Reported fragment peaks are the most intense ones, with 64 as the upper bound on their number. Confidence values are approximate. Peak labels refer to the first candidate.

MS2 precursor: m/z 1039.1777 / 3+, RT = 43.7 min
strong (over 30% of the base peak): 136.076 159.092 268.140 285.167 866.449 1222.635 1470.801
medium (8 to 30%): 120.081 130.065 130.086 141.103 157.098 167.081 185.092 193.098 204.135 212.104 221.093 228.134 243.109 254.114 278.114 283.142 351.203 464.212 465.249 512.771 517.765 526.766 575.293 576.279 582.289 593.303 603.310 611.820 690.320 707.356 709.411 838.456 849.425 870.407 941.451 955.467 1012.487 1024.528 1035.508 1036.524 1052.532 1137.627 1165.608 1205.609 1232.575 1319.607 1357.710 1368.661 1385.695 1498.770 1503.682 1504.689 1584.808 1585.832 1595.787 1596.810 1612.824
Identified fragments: nothing assigned
Sequence: unidentified
Precursor neutral mass: 3114.511 Da

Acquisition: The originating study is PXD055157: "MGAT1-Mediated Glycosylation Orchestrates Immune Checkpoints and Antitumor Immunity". This one is from Homo sapiens. The peptides result from digestion with trypsin. Spectra were recorded on Q Exactive Plus using HCD fragmentation.